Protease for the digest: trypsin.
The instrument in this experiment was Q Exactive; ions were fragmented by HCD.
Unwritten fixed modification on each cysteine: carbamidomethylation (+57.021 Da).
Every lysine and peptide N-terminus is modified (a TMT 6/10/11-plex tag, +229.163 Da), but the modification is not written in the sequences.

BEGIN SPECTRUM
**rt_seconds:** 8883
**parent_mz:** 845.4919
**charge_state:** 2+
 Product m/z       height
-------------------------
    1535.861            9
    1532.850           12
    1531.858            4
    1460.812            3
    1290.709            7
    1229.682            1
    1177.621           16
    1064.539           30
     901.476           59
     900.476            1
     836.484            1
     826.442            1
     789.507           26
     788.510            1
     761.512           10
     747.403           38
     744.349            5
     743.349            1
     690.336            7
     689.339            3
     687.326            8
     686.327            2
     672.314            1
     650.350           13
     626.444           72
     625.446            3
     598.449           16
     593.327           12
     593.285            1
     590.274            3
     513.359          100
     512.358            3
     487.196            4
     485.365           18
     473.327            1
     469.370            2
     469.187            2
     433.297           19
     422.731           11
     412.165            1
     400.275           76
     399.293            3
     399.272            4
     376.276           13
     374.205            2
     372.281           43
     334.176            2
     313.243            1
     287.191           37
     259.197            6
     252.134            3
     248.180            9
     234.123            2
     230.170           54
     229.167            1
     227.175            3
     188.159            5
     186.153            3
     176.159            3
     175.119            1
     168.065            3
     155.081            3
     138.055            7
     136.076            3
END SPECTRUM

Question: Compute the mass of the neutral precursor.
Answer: Multiplying (m/z − 1.00728) by 2 gives a neutral mass of 1688.969 Da.

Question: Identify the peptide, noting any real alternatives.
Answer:
* GILLYGPPGCGK [high]

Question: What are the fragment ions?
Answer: 136.076 is imm Y, 155.081 is int. GP, 227.175 is int. IL, 230.170 is intact tag, 252.134 is int. GPP, 259.197 is a1, 287.191 is b1, 334.176 is int. LYG, 372.281 is a2, 376.276 is y1, 400.275 is b2, 412.165 is int. PPGC, 422.731 is y6^2, 433.297 is y2, 469.187 is int. PPGCG, 485.365 is a3, 513.359 is b3, 593.327 is y3, 598.449 is a4, 626.444 is b4, 650.350 is y4, 747.403 is y5, 761.512 is a5, 789.507 is b5, 836.484 is precursor-H2O^2, 901.476 is y7, 1064.539 is y8, 1177.621 is y9, 1290.709 is y10

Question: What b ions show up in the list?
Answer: b1, b2, b3, b4 and b5.

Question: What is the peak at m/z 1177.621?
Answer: m/z 1177.621: y9, the last 9 residues (LYGPPGCGK), charge 1+.

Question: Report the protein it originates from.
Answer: Vesicle-fusing ATPase (NSF, P46459), residues 255 to 266.

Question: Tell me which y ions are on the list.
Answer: y1, y2, y3, y4, y5, y6, y7, y8, y9 and y10.